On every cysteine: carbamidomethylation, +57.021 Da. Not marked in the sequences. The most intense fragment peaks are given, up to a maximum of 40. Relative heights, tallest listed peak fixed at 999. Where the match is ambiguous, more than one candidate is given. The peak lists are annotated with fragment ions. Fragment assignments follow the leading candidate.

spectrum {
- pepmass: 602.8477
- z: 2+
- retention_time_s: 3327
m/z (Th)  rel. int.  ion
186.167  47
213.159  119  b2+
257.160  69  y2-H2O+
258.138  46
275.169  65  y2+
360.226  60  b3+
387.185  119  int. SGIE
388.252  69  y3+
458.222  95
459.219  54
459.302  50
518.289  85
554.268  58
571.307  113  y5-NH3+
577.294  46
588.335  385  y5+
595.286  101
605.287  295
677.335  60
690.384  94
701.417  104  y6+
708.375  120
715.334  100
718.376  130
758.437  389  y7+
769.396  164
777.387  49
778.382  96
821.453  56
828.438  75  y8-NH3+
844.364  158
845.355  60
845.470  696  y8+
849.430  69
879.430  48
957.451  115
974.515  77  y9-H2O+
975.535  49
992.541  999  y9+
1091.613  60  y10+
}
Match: LVFSGIEAIQK (99%)
Chemical formula: C56H93N13O16
Error: -4.5 ppm
Cleavages seen: 8 of 10
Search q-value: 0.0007
From protein: Integrin alpha-1 (ITGA1, P56199)
Position in protein: 865-875
Neutral mass: 1203.681 Da

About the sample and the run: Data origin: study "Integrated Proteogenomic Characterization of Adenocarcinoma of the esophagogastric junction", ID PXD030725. Sample organism: Homo sapiens. Sample conditions: material: esophagogastric junction tissue. Protease for the digest: trypsin. These spectra were measured on autoflex.